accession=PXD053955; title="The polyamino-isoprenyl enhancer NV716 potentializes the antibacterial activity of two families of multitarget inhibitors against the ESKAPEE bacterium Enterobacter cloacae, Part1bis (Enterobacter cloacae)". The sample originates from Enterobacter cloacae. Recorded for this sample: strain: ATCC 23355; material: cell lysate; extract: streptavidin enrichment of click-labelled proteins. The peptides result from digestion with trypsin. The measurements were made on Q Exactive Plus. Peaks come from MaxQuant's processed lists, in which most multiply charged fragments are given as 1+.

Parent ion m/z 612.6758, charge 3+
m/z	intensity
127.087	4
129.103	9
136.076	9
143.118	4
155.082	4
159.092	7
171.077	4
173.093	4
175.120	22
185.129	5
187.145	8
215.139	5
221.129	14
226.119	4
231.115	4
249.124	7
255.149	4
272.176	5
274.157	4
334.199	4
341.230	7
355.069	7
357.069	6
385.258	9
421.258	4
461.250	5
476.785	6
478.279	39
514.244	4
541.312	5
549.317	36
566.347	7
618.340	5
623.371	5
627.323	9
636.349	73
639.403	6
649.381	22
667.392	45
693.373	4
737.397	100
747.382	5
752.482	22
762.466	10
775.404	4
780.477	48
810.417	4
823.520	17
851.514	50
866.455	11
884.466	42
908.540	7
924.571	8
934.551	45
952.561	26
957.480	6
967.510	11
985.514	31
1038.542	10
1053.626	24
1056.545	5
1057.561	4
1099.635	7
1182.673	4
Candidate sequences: {"LARPGATLATFTSAGFVR": 0.99}
Molecular formula: C83H134N24O23; Matched intensity: 85%; Backbone bonds with an ion: 13 of 17; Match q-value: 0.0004; Source protein: tRNA 5-methylaminomethyl-2-thiouridine biosynthesis bifunctional protein MnmC (mnmC, A0A330GS17); Location: 200-217; Measured neutral mass: 1835.006 Da
Peak assignments: {"internal PG-CO": 127.087, "internal PG": 155.082, "internal AT": 173.093, "y1+": 175.120, "b2+": 185.129, "internal TL-CO": 187.145, "internal TL": 215.139, "internal TF-CO": 221.129, "internal PGA": 226.119, "internal TF-H2O": 231.115, "internal TF": 249.124, "b7++": 334.199, "b3+": 341.230, "y3+": 421.258, "y4-NH3+": 461.250, "b10++": 476.785, "y4+": 478.279, "b11-H2O++": 541.312, "y5+": 549.317, "b6+": 566.347, "y6-H2O+": 618.340, "y6+": 636.349, "a7+": 639.403, "b7-H2O+": 649.381, "b7+": 667.392, "y7+": 737.397, "a8+": 752.482, "b8-H2O+": 762.466, "b8+": 780.477, "a9+": 823.520, "b9+": 851.514, "y8-H2O+": 866.455, "y8+": 884.466, "a10+": 924.571, "b10-H2O+": 934.551, "b10+": 952.561, "y9-H2O+": 967.510, "y9+": 985.514, "y10-H2O+": 1038.542, "y10+": 1056.545, "y10+ iso1": 1057.561, "b11+": 1099.635, "b12-H2O+": 1182.673}